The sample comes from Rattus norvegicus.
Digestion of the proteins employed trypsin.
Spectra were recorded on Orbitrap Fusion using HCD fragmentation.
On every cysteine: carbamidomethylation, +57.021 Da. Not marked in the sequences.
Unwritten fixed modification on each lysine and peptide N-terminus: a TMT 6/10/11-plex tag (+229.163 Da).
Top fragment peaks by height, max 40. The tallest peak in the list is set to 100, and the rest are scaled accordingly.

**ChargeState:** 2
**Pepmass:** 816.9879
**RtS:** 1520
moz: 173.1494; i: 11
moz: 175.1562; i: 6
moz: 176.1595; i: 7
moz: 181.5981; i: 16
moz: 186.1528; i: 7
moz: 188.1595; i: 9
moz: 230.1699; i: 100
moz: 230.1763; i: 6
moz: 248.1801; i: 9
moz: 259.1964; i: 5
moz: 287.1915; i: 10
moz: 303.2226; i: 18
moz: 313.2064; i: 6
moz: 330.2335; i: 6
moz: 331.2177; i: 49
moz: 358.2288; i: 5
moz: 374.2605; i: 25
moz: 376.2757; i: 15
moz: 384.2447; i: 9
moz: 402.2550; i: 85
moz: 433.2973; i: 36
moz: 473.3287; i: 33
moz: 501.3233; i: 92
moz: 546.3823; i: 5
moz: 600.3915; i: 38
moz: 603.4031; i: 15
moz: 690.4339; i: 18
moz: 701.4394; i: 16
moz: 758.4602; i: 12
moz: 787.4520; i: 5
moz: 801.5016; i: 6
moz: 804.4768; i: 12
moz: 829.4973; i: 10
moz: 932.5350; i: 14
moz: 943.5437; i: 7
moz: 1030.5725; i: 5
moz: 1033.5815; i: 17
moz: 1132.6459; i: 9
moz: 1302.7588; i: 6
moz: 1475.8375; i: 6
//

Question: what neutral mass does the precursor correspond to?
By the relation M = (m/z − 1.00728) × 2, M is 1631.961 Da.

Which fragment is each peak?
376.2757 y_1 +K | 433.2973 y_2 +G | 546.3823 y_3 +I | 603.4031 y_4 +G | 690.4339 y_5 +S | 804.4768 y_6 +N | 932.5350 y_8 +GA | 1033.5815 y_9 +T | 1132.6459 y_10 +V | 1302.7588 y_12 +AV | 331.2177 b_1 +T | 402.2550 b_2 +A | 501.3233 b_3 +V | 600.3915 b_4 +V | 701.4394 b_5 +T | 758.4602 b_6 +G | 829.4973 b_7 +A | 943.5437 b_8 +N | 1030.5725 b_9 +S | 787.4520 y_6-NH3 | 384.2447 b_2-H2O | 303.2226 a_1 | 374.2605 a_2 | 473.3287 a_3 | 801.5016 a_7 | 230.1699 intact tag

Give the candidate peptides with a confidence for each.
- TAVVTGANSGIGK (99%)

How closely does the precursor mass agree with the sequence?
theoretical_mz=816.9879; error=0.0 ppm.

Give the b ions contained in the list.
b1, b2, b3, b4, b5, b6, b7, b8 and b9.

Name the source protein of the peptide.
Dehydrogenase/reductase 13 (Dhrs13, A0ABK0LED0), residues 38 to 50.